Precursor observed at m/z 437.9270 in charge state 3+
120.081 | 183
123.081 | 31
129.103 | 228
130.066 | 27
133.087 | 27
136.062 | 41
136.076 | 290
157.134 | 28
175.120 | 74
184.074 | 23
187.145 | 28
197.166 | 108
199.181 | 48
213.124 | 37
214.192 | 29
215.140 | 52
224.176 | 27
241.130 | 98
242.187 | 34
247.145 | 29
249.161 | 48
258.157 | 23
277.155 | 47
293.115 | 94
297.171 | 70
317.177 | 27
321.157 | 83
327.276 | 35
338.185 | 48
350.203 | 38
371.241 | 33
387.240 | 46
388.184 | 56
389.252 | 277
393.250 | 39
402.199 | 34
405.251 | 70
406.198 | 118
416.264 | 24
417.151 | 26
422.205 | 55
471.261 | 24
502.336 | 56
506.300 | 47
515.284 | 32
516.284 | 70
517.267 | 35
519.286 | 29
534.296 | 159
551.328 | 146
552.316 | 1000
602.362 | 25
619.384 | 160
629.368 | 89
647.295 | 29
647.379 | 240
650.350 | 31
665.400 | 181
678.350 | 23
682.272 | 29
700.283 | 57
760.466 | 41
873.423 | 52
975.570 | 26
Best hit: KLYELIITRY 99%
Mods: none; Molecular formula: C63H102N14O16; Theoretical neutral mass: 1310.7598 Da; Precursor error: -0.5 ppm; Backbone bonds with an ion: 6 of 9; Protein match: Calpain-1 catalytic subunit (CAPN1, P07384); Position in protein: 654-663; Organism: Homo sapiens; Neutral mass: 1310.759 Da
Peak assignments: {"338.185": "y2", "552.316": "y4", "665.400": "y5", "242.187": "b2", "405.251": "b3", "534.296": "b4", "647.379": "b5", "760.466": "b6", "321.157": "y2-NH3", "422.205": "y3-NH3", "224.176": "b2-H2O", "387.240": "b3-H2O", "516.284": "b4-H2O", "517.267": "b4-NH3", "629.368": "b5-H2O", "214.192": "a2", "506.300": "a4", "619.384": "a5", "187.145": "int. IT-CO", "215.140": "int. IT", "249.161": "int. LY-CO", "258.157": "int. TR", "277.155": "int. LY", "293.115": "int. YE", "371.241": "int. ITR", "406.198": "int. LYE", "519.286": "int. LYEL", "136.076": "immonium Y"}

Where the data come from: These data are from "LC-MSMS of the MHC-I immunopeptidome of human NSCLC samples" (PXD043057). This sample is of Homo sapiens origin. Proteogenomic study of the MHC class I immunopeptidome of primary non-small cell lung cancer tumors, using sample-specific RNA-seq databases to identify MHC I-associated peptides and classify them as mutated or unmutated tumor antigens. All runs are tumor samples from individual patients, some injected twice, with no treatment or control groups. Sample details: material: lung tumor tissue; clinical group: non-small cell lung carcinoma; extract: MHC class I immunoprecipitation (W6/32), eluted peptides. No digest: the peptides were measured without adding a protease. Data acquired on orbitrap.